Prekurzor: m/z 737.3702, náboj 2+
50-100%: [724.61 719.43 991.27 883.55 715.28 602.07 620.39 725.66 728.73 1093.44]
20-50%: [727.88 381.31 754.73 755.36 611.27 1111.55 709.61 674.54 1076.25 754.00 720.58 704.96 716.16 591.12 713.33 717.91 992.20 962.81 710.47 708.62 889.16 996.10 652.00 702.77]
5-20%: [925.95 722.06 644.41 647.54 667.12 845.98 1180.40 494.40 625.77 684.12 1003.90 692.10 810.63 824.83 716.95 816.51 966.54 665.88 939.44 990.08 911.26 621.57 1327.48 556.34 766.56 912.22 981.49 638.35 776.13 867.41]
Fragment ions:
381.31	y_3
494.40	y_4
755.36	y_6
883.55	y_7
1111.55	y_9
556.34	y_9^2
620.39	y_10^2
591.12	b_5
719.43	b_6
1093.44	b_9
1180.40	b_10
1327.48	b_11
728.73	precursor-H2O^2
720.58	b_6 isotope
Putative peptide: AYQDLQNFLSFK [secure, 99%]
Calculated mass: 1472.7300 Da | Precursor mass error: -2.8 ppm | Share of listed intensity explained: 29% | Backbone bonds with an ion: 8 of 11 | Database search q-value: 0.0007 | Observed mass: 1472.726 Da | Residues whose order the peaks leave open: A1-Y2, D4-L5, N7-F8

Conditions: Species listed for the study: Bathymodiolus thermophilus and Bathymodiolus azoricus. Experimental condition: material: gill tissue. For digestion, trypsin was used. Low-resolution MS/MS; allow 0.5 m/z on fragment masses.